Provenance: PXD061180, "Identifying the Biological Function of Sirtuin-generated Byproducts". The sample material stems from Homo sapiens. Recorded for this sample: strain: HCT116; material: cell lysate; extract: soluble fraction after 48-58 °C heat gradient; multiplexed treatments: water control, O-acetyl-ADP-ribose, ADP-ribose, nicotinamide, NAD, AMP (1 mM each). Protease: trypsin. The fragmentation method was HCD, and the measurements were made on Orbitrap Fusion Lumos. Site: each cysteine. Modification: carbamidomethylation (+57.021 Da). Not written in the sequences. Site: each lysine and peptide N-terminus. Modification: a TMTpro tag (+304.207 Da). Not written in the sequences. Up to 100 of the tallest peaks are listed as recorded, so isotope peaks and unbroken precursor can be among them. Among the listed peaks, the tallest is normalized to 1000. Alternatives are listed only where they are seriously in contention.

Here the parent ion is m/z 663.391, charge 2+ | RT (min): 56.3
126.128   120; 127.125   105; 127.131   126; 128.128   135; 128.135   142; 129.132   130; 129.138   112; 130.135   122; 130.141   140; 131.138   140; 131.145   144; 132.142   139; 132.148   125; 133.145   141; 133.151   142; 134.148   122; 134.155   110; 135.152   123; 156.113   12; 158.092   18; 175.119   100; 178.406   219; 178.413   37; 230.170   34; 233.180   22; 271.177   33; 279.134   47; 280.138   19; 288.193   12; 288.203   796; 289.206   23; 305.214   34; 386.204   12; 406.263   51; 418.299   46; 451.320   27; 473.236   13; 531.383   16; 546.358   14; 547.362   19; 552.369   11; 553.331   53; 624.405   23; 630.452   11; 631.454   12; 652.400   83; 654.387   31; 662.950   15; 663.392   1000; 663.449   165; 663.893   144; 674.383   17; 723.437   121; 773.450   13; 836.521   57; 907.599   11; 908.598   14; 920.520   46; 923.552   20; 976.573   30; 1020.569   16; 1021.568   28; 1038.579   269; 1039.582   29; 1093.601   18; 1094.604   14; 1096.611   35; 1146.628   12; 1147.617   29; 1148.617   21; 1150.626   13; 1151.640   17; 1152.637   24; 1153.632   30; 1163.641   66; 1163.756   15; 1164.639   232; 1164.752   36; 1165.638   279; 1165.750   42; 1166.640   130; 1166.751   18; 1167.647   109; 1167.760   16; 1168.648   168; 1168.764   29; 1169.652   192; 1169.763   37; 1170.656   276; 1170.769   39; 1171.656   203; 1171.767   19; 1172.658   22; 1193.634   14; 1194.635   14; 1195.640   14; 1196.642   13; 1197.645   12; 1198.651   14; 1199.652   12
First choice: TFVALSDLR
Match probability: 99%
Modifications: only the fixed ones; Chemical formula: C54[13C]7H101N13[15N]2O17; Monoisotopic mass: 1324.7675 Da; Intensity explained: 64%; Protein: Large proline-rich protein BAG6 (BAG6, P46379); Location: 336-344
Ion assignments:
m/z 175.119: y1
m/z 288.203: y2
m/z 674.383: y6
m/z 773.450: y7
m/z 920.520: y8
m/z 406.263: b1
m/z 553.331: b2
m/z 652.400: b3
m/z 723.437: b4
m/z 836.521: b5
m/z 923.552: b6
m/z 1038.579: b7
m/z 158.092: y1-NH3
m/z 271.177: y2-NH3
m/z 386.204: y3-NH3
m/z 473.236: y4-NH3
m/z 1020.569: b7-H2O
m/z 624.405: a3
m/z 654.387: precursor-H2O++
m/z 663.392: precursor++
m/z 305.214: tag ion
m/z 126.128: tag reporter
m/z 127.125: tag reporter
m/z 127.131: tag reporter
m/z 128.128: tag reporter
m/z 128.135: tag reporter
m/z 129.132: tag reporter
m/z 129.138: tag reporter
m/z 130.135: tag reporter
m/z 130.141: tag reporter
m/z 131.138: tag reporter
m/z 131.145: tag reporter
m/z 132.142: tag reporter
m/z 132.148: tag reporter
m/z 133.145: tag reporter
m/z 133.151: tag reporter
m/z 134.148: tag reporter
m/z 134.155: tag reporter
m/z 135.152: tag reporter
m/z 289.206: y2 13C
m/z 663.893: precursor++ 13C
m/z 1039.582: b7 13C